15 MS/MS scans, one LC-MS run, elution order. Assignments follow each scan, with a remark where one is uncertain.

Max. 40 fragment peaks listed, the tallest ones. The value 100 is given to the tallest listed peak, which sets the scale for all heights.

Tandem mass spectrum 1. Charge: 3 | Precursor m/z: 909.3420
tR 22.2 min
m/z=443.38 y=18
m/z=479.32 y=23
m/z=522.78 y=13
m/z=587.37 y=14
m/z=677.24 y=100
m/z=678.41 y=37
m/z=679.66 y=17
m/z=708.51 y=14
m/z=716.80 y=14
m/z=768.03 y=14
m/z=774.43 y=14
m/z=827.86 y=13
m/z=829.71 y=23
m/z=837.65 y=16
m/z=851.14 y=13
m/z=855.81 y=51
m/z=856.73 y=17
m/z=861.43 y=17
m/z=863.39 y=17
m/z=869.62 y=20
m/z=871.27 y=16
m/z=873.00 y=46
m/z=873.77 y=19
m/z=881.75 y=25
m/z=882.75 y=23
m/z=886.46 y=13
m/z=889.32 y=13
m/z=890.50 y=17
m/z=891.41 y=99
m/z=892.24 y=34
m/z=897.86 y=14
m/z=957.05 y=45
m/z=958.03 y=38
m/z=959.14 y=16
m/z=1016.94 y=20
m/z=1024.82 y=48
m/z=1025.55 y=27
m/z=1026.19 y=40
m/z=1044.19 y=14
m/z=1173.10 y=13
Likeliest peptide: (tmt)-C(cam)DGDPDC(cam)EDGSDESPEQC(cam)HMR as its M+1 isotope - 90%
Share of listed intensity explained: 32%
Annotation: 443.38 [y_3] | 479.32 [y_7++] | 1044.19 [y_8] | 522.78 [y_8++] | 587.37 [y_9++] | 716.80 [y_12++] | 1024.82 [y_17++] | 677.24 [b_4] | 889.32 [b_6] | 871.27 [b_6-H2O] | 768.03 [b_12-H2O++] | 774.43 [y_13++ or b_5] | 678.41 [b_4 iso1]

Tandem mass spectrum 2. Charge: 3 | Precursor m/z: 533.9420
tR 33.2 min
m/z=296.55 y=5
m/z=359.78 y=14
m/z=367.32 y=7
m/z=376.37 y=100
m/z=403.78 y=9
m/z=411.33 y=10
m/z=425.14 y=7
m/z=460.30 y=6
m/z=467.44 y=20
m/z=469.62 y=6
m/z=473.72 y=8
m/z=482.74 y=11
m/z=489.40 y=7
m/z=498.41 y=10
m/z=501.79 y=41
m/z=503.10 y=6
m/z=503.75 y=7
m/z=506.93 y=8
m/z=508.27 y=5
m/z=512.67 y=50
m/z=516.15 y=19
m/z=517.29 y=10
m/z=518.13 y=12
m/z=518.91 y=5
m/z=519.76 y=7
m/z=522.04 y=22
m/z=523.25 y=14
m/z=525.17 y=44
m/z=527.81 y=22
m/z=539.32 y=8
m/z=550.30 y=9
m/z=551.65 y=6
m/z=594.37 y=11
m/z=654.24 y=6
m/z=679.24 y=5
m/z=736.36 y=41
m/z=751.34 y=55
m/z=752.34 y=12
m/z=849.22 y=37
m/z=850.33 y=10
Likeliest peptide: (tmt)-M(ox)QSSGIPN(deam)GGHIR - 85%; alternatively another sequence or form - 15%
Error: +0.2 ppm
Share of listed intensity explained: 41%
Annotation: 539.32 [y_5] | 654.24 [y_6] | 751.34 [y_7] | 376.37 [y_7++] | 679.24 [b_4] | 736.36 [b_5] | 849.22 [b_6] | 473.72 [b_7++] | 752.34 [y_7 iso1] | 850.33 [b_6 iso1]

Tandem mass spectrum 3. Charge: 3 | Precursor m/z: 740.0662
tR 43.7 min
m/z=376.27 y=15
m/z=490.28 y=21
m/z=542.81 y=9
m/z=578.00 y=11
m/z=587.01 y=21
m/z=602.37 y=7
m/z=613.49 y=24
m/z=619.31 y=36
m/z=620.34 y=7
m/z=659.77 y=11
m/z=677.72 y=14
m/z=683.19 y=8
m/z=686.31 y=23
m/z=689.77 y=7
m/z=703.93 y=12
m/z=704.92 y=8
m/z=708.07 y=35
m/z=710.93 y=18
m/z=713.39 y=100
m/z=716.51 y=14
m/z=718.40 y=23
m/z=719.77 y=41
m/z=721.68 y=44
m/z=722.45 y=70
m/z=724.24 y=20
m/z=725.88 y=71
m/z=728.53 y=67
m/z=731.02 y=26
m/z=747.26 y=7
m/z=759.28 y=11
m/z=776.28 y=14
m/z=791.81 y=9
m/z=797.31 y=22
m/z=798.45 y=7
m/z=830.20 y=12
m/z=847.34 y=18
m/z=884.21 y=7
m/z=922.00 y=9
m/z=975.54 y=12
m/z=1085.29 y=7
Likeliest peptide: (tmt)-APQSLASSNSAQAR(cit)ENK(tmt) - 90%
Error: +0.6 ppm
Share of listed intensity explained: 35%
Annotation: 376.27 [y_1] | 490.28 [y_2] | 619.31 [y_3] | 776.28 [y_4] | 975.54 [y_6] | 747.26 [y_12++] | 797.31 [b_6] | 1085.29 [b_9] | 587.01 [b_10++] | 686.31 [b_12++] | 721.68 [b_13++] | 922.00 [b_16++] | 602.37 [y_3-NH3] | 759.28 [y_4-NH3] | 578.00 [b_10-H2O++] | 613.49 [b_4 or b_11-H2O++] | 847.34 [y_5 or y_14++] | 620.34 [y_3 iso1] | 798.45 [b_6 iso1]

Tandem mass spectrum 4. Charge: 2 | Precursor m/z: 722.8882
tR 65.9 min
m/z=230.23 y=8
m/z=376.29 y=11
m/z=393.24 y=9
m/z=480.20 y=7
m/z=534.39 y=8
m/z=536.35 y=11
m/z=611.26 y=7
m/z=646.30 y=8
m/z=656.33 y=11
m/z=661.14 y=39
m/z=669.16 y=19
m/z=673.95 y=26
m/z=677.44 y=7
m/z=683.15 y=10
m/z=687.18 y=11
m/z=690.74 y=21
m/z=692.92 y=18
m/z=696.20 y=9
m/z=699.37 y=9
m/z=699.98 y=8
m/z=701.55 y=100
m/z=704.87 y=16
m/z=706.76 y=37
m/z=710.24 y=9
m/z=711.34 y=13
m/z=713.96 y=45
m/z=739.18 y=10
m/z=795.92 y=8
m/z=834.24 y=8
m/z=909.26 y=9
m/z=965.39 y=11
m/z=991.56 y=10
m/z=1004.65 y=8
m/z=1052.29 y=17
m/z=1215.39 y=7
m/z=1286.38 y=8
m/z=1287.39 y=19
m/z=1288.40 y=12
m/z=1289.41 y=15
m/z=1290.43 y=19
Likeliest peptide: (tmt)-YSMQGLC(cam)K(tmt) - 99%
Error: -0.1 ppm
Share of listed intensity explained: 28%
Annotation: 376.29 [y_1] | 536.35 [y_2] | 706.76 [y_4] | 834.24 [y_5] | 965.39 [y_6] | 393.24 [b_1] | 480.20 [b_2] | 611.26 [b_3] | 739.18 [b_4] | 909.26 [b_6] | 711.34 [a_4] | 713.96 [precursor-H2O++]

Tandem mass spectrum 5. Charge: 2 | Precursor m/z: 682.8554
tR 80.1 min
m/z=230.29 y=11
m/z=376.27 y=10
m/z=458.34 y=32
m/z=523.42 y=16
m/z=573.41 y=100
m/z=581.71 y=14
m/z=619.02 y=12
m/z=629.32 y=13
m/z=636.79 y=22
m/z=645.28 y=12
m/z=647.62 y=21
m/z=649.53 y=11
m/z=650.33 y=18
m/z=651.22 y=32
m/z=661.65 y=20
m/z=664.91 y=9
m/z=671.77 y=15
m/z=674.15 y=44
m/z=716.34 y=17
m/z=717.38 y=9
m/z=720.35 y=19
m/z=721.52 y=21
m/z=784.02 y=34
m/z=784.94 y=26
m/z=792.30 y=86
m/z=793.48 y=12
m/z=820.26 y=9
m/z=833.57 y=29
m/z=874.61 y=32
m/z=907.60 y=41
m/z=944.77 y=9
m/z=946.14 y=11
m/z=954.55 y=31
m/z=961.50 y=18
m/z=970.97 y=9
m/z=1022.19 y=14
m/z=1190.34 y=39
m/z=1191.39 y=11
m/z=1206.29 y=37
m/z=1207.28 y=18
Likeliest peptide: (tmt)-LDDFIQNDR - 99%
Error: +2.0 ppm
Share of listed intensity explained: 42%
Annotation: 645.28 [y_5] | 792.30 [y_6] | 907.60 [y_7] | 458.34 [b_2] | 573.41 [b_3] | 720.35 [b_4] | 833.57 [b_5] | 961.50 [b_6] | 674.15 [precursor-H2O++] | 793.48 [y_6 iso1]

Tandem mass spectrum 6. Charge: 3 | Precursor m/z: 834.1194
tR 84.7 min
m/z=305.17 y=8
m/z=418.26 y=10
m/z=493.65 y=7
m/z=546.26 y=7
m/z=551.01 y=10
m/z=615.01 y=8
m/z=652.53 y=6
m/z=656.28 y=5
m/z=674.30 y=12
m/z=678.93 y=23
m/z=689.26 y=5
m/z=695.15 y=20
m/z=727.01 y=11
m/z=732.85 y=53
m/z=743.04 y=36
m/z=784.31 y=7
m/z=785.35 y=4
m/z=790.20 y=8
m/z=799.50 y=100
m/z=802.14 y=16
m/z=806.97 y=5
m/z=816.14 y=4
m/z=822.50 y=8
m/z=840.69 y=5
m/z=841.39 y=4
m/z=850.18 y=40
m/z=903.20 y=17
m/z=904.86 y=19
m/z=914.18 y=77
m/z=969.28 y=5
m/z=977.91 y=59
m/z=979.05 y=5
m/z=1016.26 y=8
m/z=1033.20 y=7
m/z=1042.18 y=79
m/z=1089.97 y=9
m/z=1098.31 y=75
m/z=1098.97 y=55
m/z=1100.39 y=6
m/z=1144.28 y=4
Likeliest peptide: (tmt)-GK(tmt)VEIDQQQLTQQQLN(deam)GN - 85%; alternatively (tmt)-GK(tmt)VEIDQQQLTQQQLNGN(deam) - 15%
Error: +1.2 ppm
Share of listed intensity explained: 76%
Annotation under the best match: 305.17 [y_3] | 418.26 [y_4] | 546.26 [y_5] | 674.30 [y_6] | 802.14 [y_7] | 903.20 [y_8] | 1016.26 [y_9] | 1144.28 [y_10] | 1100.39 [b_6] | 551.01 [b_6++] | 615.01 [b_7++] | 678.93 [b_8++] | 743.04 [b_9++] | 799.50 [b_10++] | 850.18 [b_11++] | 914.18 [b_12++] | 977.91 [b_13++] | 1042.18 [b_14++] | 1098.31 [b_15++] | 656.28 [y_6-H2O] | 784.31 [y_7-H2O] | 904.86 [b_12-H2O++] | 1033.20 [b_14-H2O++] | 1089.97 [b_15-NH3++ or b_15-H2O++] | 785.35 [y_7-H2O iso1]

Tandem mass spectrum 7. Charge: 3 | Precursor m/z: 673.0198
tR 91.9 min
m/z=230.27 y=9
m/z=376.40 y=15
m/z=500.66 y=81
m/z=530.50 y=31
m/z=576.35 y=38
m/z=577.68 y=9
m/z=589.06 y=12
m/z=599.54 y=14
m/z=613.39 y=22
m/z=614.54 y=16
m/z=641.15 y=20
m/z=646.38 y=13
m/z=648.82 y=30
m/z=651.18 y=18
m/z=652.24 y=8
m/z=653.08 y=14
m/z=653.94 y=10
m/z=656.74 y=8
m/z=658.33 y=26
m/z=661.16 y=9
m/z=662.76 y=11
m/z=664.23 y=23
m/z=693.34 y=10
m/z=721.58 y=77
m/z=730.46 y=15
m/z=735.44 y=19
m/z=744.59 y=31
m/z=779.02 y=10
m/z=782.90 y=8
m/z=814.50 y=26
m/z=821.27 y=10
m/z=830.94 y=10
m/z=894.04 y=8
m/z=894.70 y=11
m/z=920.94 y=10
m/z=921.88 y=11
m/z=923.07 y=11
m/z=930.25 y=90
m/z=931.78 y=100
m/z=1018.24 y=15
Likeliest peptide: no reliable match

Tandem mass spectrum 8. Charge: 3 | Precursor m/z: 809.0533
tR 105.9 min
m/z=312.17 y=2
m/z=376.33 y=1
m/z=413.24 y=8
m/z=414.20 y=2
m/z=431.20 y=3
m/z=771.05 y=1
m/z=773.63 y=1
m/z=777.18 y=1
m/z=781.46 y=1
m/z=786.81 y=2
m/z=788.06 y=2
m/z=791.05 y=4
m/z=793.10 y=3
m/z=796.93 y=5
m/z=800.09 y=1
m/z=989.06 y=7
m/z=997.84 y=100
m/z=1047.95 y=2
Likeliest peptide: M(ox)AAAAVGAGHGAGGPGAASSSGGAREGAR - 55%; alternatively another sequence or form - 45%
Annotation: 431.20 [y_9++] | 786.81 [y_19++] | 997.84 [y_24++ or b_25++]

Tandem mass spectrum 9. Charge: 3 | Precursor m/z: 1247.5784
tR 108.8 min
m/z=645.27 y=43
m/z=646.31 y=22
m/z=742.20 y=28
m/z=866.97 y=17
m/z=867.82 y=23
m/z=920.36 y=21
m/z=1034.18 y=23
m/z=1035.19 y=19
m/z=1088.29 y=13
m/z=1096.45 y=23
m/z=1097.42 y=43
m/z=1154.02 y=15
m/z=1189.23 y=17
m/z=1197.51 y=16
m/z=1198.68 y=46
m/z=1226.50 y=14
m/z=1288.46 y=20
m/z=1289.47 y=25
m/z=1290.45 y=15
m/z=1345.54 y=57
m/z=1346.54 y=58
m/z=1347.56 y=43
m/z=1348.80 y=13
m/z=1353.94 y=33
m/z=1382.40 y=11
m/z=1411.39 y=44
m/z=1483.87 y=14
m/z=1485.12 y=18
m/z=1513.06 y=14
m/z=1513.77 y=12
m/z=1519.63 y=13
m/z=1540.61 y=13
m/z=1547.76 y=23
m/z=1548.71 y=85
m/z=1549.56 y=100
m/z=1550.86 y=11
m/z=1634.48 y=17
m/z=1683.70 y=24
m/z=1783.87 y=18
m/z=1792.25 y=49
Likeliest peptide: (tmt)-NWDAGFGGPGASSN(deam)PC(cam)SDSYHGPSANSEVEVK(tmt) as its M+1 isotope - 45%; alternatively (tmt)-NWDAGFGGPGASSNPC(cam)SDSYHGPSANSEVEVK(tmt) as its M+2 isotope - 30%; alternatively (tmt)-NWDAGFGGPGASSNPC(cam)SDSYHGPSAN(deam)SEVEVK(tmt) as its M+1 isotope - 15%; alternatively another sequence or form - 10%
Annotation under the best match: 1288.46 [y_10] | 1345.54 [y_11] | 742.20 [y_12++] | 866.97 [y_14++] | 1096.45 [y_18++] | 1154.02 [y_19++] | 1197.51 [y_20++] | 1382.40 [y_25++] | 1483.87 [y_27++] | 1513.06 [y_28++] | 645.27 [b_3] | 920.36 [b_6] | 1034.18 [b_8] | 1346.54 [b_12] | 1226.50 [b_22++] | 1411.39 [b_26++] | 1519.63 [b_28++] | 1353.94 [b_25++ or y_24++] | 646.31 [b_3 iso1] | 1035.19 [b_8 iso1] | 1347.56 [b_12 iso1]

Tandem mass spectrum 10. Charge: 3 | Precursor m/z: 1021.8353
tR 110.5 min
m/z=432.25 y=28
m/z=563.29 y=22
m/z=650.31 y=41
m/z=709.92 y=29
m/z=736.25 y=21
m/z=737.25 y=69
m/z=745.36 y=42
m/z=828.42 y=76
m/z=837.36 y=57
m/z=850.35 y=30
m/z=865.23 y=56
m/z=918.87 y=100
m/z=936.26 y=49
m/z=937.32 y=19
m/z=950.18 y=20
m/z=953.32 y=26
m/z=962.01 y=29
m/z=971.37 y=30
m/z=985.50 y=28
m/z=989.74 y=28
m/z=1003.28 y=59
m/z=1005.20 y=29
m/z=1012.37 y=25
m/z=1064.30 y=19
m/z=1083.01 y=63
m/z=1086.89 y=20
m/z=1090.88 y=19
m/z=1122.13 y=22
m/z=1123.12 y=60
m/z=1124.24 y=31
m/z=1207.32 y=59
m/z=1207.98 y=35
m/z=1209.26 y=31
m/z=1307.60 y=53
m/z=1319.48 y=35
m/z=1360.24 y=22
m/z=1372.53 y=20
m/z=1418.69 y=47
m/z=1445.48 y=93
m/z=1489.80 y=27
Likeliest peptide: (tmt)-QGYSANN(deam)GTPVVATTYSVSAQSSMSGIR - 85%; alternatively another sequence or form - 15%
Error: +0.7 ppm
Share of listed intensity explained: 67%
Annotation: 432.25 [y_4] | 563.29 [y_5] | 650.31 [y_6] | 737.25 [y_7] | 865.23 [y_8] | 936.26 [y_9] | 1122.13 [y_11] | 1209.26 [y_12] | 1372.53 [y_13] | 736.25 [b_5] | 850.35 [b_6] | 1319.48 [b_11] | 1418.69 [b_12] | 709.92 [b_12++] | 1489.80 [b_13] | 1064.30 [b_19++] | 1207.32 [b_22++] | 1360.24 [b_25++] | 1445.48 [b_27++] | 962.01 [y_19-H2O++] | 837.36 [b_15-H2O++] | 918.87 [b_16-H2O++] | 1090.88 [b_20-H2O++] | 1307.60 [b_24-H2O++] | 971.37 [b_17++ or y_19++] | 1005.20 [b_8-NH3 or y_10-H2O] | 937.32 [y_9 iso1]

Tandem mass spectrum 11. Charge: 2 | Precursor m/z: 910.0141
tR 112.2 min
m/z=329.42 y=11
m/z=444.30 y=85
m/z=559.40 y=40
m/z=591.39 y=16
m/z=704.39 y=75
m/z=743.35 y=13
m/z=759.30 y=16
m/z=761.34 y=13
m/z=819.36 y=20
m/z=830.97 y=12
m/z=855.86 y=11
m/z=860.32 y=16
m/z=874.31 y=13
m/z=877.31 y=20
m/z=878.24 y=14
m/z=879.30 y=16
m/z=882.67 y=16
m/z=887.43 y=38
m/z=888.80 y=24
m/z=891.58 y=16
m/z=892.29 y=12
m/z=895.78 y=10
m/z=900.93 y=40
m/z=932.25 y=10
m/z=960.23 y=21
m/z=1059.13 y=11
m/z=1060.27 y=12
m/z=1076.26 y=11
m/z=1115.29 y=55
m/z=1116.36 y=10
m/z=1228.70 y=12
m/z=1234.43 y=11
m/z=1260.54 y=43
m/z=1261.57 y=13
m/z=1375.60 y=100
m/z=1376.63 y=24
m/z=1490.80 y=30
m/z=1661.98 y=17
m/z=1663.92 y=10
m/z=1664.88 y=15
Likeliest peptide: (tmt)-VN(deam)DTVQIDLGTGK(tmt) - 98%
Error: -0.2 ppm
Share of listed intensity explained: 66%
Annotation: 591.39 [y_4] | 704.39 [y_5] | 819.36 [y_6] | 1260.54 [y_10] | 1375.60 [y_11] | 1490.80 [y_12] | 329.42 [b_1] | 444.30 [b_2] | 559.40 [b_3] | 759.30 [b_5] | 887.43 [b_6] | 1115.29 [b_8] | 1228.70 [b_9] | 900.93 [precursor-H2O++] | 1116.36 [b_8 iso1] | 1261.57 [y_10 iso1] | 1376.63 [y_11 iso1]

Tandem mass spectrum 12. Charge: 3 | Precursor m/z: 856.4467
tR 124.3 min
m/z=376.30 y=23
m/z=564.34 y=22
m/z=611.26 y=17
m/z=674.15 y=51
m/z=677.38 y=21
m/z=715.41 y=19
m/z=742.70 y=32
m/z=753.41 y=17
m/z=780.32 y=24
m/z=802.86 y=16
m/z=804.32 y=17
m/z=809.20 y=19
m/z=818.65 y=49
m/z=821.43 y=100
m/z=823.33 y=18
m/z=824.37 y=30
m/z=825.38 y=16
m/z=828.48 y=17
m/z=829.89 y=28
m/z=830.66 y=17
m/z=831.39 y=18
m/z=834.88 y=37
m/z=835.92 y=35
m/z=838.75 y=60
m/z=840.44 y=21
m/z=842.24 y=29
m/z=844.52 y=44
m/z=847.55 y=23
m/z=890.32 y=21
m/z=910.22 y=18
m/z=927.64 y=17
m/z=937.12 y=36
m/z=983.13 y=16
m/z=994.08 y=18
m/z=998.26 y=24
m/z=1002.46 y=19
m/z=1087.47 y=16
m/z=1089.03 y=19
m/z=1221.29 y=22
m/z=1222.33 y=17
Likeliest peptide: (tmt)-AASADSTTEGTPAD(-h2o)GFTVLSTK(tmt) - 25%; alternatively (tmt)-AASADSTTEGTPADGFT(-h2o)VLSTK(tmt) - 15%; alternatively another sequence or form - 60%
Annotation under the best match: 376.30 [y_1] | 564.34 [y_3] | 677.38 [y_4] | 674.15 [y_11++] | 753.41 [y_13++] | 611.26 [b_11++] | 1002.46 [b_19++] | 937.12 [b_18-H2O++] | 1087.47 [b_21-H2O++]

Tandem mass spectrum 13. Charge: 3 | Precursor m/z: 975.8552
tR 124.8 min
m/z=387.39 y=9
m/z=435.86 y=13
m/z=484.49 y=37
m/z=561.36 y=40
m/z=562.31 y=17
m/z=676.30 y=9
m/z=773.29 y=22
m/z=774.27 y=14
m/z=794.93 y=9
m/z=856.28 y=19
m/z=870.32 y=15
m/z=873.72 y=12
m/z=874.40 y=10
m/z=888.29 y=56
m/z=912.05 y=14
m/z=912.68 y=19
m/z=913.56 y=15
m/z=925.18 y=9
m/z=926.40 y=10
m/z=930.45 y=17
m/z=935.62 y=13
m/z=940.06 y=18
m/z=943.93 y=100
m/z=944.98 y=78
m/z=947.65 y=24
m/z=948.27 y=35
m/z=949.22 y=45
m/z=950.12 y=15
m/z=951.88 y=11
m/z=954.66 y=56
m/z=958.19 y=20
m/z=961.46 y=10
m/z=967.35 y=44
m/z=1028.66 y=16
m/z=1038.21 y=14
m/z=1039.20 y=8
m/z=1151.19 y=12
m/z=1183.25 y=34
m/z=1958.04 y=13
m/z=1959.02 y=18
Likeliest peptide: (tmt)-RM(ox)QSLQPVVSC(cam)GWLAPPPN(deam)GQK(tmt) - 70%; alternatively (tmt)-RMQSLQP(ox)VVSC(cam)GWLAPPPN(deam)GQK(tmt) - 20%
Annotation under the best match: 561.36 [y_3] | 676.30 [y_4] | 773.29 [y_5] | 387.39 [y_5++] | 870.32 [y_6] | 435.86 [y_6++] | 967.35 [y_7] | 484.49 [y_7++] | 1038.21 [y_8] | 794.93 [b_12++] | 888.29 [b_13++] | 1959.02 [b_15] | 1028.66 [b_16++] | 1183.25 [b_19++] | 949.22 [y_7-H2O] | 935.62 [b_14-H2O++] | 961.46 [a_6] | 562.31 [y_3 iso1] | 774.27 [y_5 iso1] | 950.12 [y_7-H2O iso1] | 1039.20 [y_8 iso1]

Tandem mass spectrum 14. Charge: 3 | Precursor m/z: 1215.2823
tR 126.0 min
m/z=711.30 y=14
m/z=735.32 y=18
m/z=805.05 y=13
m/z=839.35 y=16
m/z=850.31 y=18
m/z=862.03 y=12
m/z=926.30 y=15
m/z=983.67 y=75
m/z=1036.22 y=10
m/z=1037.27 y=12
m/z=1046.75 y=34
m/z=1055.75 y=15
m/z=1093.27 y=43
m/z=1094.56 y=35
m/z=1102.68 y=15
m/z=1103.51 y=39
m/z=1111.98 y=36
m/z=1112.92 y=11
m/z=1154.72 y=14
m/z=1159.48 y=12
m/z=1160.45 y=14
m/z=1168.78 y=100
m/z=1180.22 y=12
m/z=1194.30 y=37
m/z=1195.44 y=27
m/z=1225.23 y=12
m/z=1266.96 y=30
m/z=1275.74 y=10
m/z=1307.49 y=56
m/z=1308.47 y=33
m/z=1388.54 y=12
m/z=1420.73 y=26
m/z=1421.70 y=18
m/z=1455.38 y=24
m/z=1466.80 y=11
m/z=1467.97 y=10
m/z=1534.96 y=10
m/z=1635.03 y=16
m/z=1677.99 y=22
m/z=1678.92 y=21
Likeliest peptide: (tmt)-GTEGHQGPLTC(cam)VAANQDGSLILTGSVDC(cam)QAK(tmt) as its M+1 isotope - 99%
Share of listed intensity explained: 69%
Annotation: 735.32 [y_4] | 850.31 [y_5] | 1036.22 [y_7] | 1093.27 [y_8] | 1194.30 [y_9] | 1307.49 [y_10] | 1420.73 [y_11] | 1677.99 [y_14] | 711.30 [b_5] | 839.35 [b_6] | 805.05 [b_14++] | 862.03 [b_15++] | 926.30 [b_16++] | 983.67 [b_17++] | 1055.75 [b_19++] | 1111.98 [b_20++] | 1168.78 [b_21++] | 1225.23 [b_22++] | 1275.74 [b_23++] | 1159.48 [b_21-H2O++] | 1466.80 [y_26++ or b_12] | 1534.96 [b_28++ or y_27++] | 1195.44 [y_9 iso1] | 1308.47 [y_10 iso1] | 1421.70 [y_11 iso1]

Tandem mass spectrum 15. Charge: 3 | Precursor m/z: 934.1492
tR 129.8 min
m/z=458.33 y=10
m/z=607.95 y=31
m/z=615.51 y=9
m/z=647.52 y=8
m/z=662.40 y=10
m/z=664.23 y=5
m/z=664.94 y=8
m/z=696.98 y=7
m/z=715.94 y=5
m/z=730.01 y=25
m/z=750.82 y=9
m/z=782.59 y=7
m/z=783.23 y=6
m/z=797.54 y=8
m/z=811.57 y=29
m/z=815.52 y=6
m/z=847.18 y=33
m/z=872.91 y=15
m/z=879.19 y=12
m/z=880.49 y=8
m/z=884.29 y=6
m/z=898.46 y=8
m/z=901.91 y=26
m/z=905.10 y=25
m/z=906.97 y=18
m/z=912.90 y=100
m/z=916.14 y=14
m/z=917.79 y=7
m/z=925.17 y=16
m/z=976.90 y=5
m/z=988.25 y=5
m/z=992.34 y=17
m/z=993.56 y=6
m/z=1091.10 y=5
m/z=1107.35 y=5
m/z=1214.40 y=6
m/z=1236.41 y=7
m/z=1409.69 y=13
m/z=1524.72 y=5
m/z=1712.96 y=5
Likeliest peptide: (tmt)-M(ox)K(tmt)PWFEVGDEN(deam)SGWSAQK(tmt) - 55%; alternatively (tmt)-M(ox)K(tmt)PWFEVGDENSGWSAQK(tmt) as its M+1 isotope - 10%; alternatively (tmt)-MK(tmt)P(ox)WFEVGDEN(deam)SGWSAQK(tmt) - 10%; alternatively another sequence or form - 25%
Annotation under the best match: 662.40 [y_4] | 992.34 [y_7] | 1107.35 [y_8] | 1236.41 [y_9] | 647.52 [b_6++] | 696.98 [b_7++] | 782.59 [b_9++] | 847.18 [b_10++] | 905.10 [b_11++ or y_6]

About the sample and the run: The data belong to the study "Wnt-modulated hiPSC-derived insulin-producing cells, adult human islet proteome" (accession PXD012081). The sample was obtained from Homo sapiens. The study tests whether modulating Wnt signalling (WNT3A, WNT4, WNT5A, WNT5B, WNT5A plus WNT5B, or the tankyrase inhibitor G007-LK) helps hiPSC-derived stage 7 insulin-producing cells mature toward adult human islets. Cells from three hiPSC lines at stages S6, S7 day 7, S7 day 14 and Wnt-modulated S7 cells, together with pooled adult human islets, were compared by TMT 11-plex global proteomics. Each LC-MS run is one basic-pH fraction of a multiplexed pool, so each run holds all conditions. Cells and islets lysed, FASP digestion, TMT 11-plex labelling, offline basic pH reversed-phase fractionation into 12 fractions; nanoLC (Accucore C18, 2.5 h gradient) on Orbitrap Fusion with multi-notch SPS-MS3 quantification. The sample: run type: fraction series; material: hiPSC-derived pancreatic endocrine cells and adult pancreatic islets (mixed in TMT pool); extract: basic pH reversed-phase peptide fraction. Digestion protease: trypsin. The fragmentation method was CID, and the measurements were made on Orbitrap Fusion. Fragment m/z values are accurate only to about 0.5.